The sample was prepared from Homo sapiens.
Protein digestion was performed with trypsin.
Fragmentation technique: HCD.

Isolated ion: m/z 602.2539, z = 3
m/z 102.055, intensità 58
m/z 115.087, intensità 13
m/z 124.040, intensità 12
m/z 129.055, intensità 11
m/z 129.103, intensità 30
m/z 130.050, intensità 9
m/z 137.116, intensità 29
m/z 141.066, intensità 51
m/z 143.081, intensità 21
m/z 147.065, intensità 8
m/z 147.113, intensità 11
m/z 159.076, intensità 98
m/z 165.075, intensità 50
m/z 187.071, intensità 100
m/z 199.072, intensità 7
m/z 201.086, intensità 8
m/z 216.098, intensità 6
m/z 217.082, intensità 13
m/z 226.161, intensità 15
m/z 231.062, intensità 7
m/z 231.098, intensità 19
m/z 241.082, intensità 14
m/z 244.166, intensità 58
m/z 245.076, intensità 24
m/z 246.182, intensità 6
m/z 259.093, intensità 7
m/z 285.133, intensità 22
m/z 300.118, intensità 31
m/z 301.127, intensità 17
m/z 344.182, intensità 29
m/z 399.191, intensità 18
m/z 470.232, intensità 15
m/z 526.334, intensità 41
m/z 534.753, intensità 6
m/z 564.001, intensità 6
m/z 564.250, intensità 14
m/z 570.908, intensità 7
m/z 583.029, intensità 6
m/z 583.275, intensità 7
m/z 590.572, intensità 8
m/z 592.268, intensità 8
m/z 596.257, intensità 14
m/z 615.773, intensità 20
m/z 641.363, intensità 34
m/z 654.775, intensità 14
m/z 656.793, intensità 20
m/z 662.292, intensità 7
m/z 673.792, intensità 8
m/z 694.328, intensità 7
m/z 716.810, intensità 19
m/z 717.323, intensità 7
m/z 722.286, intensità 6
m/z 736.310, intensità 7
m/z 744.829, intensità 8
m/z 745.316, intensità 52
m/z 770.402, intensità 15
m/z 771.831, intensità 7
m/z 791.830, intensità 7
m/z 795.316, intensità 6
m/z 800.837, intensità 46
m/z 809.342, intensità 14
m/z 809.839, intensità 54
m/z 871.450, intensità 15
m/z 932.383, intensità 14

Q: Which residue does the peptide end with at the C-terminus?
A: Lysine, symbol K.

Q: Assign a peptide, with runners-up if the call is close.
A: GEEGSDDDETEN(deam)GPKPK
Estimated confidence: almost certain, 99%

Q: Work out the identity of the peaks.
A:
147.113 y1
244.166 y2
526.334 y5
641.363 y6
770.402 y7
871.450 y8
615.773 y11²⁺
716.810 y13²⁺
745.316 y14²⁺
809.839 y15²⁺
187.071 b2
129.103 y1-H2O
736.310 y14-H2O²⁺
800.837 y15-H2O²⁺
159.076 a2
217.082 internal-DE-CO
231.062 internal-DD
231.098 internal-ET
241.082 internal-EE-H2O
245.076 internal-DE
259.093 internal-EE
102.055 immonium E

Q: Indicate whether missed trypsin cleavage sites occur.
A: Missed cleavages: none.

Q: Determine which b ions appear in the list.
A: b2.

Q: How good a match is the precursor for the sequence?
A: The theoretical value, m/z 602.2500, yields a relative error of +6.4 ppm.